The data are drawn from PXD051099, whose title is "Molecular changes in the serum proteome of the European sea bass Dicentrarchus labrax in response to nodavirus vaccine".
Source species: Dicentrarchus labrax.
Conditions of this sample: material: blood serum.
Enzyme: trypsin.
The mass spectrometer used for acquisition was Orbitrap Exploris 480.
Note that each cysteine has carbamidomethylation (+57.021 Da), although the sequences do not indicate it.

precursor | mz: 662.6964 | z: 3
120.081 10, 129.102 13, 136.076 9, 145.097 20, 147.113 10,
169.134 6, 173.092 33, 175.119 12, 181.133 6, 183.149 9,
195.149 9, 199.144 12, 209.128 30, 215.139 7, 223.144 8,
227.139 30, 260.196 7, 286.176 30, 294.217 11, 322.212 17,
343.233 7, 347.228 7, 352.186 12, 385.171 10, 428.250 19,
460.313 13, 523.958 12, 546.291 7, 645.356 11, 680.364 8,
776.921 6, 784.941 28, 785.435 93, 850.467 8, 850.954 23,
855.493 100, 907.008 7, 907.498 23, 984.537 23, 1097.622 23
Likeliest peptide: TALMPIVESVRDKLQ[Deamidated]ER
Posterior probability: 0.85
Modified residues: deamidation on Q15
Elemental formula: C85H148N24O28S
Calculated mass: 1985.0616 Da
Precursor mass error: +2.9 ppm
Intensity explained: 35%
Bond coverage: 6 of 16
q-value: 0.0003
Organism: Dicentrarchus labrax
Measured neutral mass: 1985.067 Da
Matched peaks: 785.435 y13++ | 173.092 b2 | 286.176 b3 | 907.498 y15++ | 850.954 y14++ | 145.097 a2 | 175.119 y1 | 680.364 y11++ | 546.291 y4 | 776.921 y13-NH3++